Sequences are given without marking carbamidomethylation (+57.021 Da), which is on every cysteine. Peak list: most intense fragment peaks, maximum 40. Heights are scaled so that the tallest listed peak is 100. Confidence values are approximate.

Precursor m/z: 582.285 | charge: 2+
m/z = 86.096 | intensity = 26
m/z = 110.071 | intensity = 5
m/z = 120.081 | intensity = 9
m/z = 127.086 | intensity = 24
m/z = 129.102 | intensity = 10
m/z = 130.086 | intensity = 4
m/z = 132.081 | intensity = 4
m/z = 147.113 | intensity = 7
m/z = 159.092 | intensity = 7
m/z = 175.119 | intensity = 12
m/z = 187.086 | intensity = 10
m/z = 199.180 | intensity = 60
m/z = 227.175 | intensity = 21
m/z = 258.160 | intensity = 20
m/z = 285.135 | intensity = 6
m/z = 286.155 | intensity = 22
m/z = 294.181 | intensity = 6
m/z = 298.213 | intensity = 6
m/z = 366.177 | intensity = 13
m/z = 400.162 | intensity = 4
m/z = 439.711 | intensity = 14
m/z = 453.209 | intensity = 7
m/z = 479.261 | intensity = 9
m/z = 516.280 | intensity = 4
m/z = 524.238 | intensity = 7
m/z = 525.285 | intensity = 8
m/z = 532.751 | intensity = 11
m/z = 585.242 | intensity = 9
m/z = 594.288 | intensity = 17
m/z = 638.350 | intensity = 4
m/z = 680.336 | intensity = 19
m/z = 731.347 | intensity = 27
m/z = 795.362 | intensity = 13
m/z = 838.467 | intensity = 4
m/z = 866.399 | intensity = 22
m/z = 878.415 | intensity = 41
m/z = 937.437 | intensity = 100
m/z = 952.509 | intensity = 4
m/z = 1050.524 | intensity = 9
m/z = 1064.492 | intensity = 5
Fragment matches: y1 +K at 147.11 | y2 +F at 294.18 | y4 +AN at 479.26 | y5 +D at 594.29 | y6 +H at 731.35 | y6^2+ at 366.18 | y7 +F at 878.42 | y7^2+ at 439.71 | y8 +W at 1064.49 | y8^2+ at 532.75 | b2 +VW at 286.16 | y1-H2O at 129.10 | y1-NH3 at 130.09 | y8-NH3^2+ at 524.24 | a2 at 258.16 | int(FHD) at 400.16 | H immonium at 110.07 | F immonium at 120.08 | W immonium at 159.09
Best match: VWFHDANFK
Probability correct: 99%
Mods: none
Calculated monoisotopic mass: 1162.5560 Da
Intensity explained: 39%
Bond coverage: 7 of 8
Order not fixed by the main ion series: A6-N7
Likely interfering peptide: IIAADNIYDR, charge 2, m/z 582.30; its peaks: y1 at 175.12 | b2 at 227.18 | b3 at 298.21 | y3 at 453.21 | y5 at 680.34 | y6 at 795.36 | y7 at 866.40 | y8 at 937.44 | y9 at 1050.52

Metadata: Taxon: Prevotella intermedia ATCC 25611 = DSM 20706. Sample conditions: strain: ATCC 25611. Proteins were proteolysed with trypsin. Acquired on Orbitrap Fusion Lumos.